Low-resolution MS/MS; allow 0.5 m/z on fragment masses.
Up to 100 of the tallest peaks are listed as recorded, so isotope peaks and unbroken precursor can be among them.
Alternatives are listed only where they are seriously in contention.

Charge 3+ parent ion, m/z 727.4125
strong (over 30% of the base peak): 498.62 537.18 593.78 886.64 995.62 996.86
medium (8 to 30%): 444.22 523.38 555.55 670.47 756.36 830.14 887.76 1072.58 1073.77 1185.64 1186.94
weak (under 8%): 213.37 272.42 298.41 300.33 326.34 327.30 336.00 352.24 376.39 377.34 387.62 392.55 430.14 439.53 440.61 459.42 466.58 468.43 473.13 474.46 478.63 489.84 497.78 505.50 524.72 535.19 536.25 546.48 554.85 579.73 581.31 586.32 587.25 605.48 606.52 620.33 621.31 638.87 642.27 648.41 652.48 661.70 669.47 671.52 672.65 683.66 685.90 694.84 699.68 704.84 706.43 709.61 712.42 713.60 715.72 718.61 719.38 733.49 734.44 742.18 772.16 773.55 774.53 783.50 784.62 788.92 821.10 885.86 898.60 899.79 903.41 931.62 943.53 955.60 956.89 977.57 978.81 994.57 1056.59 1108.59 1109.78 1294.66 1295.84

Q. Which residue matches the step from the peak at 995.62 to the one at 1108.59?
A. They sit 112.97 apart, and that matches leucine or isoleucine (L/I) (residue mass 113.08).

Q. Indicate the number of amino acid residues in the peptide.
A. The peptide is 14 residues long.

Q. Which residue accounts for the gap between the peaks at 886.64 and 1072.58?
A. The step is 185.94; tryptophan (W) has residue mass 186.08 and matches it.

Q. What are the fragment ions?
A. 376.39 y1; 377.34 y1 iso1; 498.62 y6 2+; 523.38 y2; 537.18 b7 2+; 554.85 y7 2+; 593.78 b8 2+; 605.48 b3; 606.52 b3 iso1; 670.47 y3; 671.52 y3 iso1; 756.36 b11 2+; 773.55 b5; 774.53 b5 iso1; 886.64 b6; 887.76 b6 iso1; 977.57 y6-H2O; 995.62 y6; 1072.58 b7; 1108.59 y7; 1185.64 b8

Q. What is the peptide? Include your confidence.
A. (+229.16)-DLFPALWIPDLFM(+15.99)K(+229.16)
Match probability: 99%
Close rivals: -

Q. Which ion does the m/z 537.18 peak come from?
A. The annotation at m/z 537.18 is b7 2+, which stands for the first 7 residues (DLFPALW), charge 2+.

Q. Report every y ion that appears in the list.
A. y1, y2, y3, y6 and y7.